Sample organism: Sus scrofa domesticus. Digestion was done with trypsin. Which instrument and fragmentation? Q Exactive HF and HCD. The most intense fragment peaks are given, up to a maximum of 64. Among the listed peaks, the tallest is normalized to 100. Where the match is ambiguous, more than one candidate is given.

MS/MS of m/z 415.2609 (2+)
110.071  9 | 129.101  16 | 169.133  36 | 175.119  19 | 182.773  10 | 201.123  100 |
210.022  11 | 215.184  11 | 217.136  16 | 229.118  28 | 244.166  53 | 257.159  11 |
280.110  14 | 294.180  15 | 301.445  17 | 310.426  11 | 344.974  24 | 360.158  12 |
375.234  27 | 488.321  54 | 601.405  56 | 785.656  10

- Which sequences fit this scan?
  1. DLLLTVR - 0.95

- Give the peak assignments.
  175.119 -> y1 | 201.123 -> a2 | 229.118 -> b2 | 257.159 -> y2-NH3 | 375.234 -> y3 | 488.321 -> y4 | 601.405 -> y5

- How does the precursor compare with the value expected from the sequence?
  +0.4 ppm, based on a calculated m/z of 415.2607.